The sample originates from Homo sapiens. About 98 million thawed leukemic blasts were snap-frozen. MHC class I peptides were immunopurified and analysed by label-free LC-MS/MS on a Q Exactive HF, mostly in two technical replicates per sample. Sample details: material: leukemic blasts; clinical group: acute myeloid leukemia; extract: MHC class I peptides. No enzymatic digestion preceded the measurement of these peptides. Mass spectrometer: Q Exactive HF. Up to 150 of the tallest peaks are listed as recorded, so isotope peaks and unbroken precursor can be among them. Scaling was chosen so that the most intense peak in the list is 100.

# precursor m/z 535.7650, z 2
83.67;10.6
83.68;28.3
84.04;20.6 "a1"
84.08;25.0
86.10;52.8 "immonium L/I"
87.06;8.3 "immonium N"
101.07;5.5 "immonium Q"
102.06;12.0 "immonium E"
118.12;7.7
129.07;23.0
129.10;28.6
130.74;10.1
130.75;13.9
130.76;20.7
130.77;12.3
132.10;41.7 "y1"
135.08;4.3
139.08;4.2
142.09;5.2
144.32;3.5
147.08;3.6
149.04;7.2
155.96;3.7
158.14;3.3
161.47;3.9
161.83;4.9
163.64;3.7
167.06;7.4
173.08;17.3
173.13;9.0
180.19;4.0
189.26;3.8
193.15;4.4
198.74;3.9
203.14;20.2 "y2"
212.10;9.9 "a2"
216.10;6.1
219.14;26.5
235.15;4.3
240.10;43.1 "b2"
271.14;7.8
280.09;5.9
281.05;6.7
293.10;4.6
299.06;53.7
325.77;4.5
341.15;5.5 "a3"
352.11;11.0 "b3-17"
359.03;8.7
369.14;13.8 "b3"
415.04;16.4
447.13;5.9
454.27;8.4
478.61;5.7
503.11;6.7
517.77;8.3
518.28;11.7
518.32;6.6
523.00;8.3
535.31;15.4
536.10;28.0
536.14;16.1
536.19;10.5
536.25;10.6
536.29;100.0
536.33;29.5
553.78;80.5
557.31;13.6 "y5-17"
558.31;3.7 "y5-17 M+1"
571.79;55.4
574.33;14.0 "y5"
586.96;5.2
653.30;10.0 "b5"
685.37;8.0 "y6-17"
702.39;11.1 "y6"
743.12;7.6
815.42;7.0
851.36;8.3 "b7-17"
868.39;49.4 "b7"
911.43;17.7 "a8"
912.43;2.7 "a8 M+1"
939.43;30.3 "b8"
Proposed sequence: [-17.0265]-QQEQRTNAL
Estimated confidence: firm, 99%
Runners-up: none found
Modifications: cyclisation to pyroglutamate on the N-terminus
Calculated monoisotopic mass: 1069.5152 Da
Matched intensity: 33%
Bonds covered: 6 of 8
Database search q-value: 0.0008
Measured neutral mass: 1069.515 Da
Order not fixed by the main ion series: Q1-Q2, T6-N7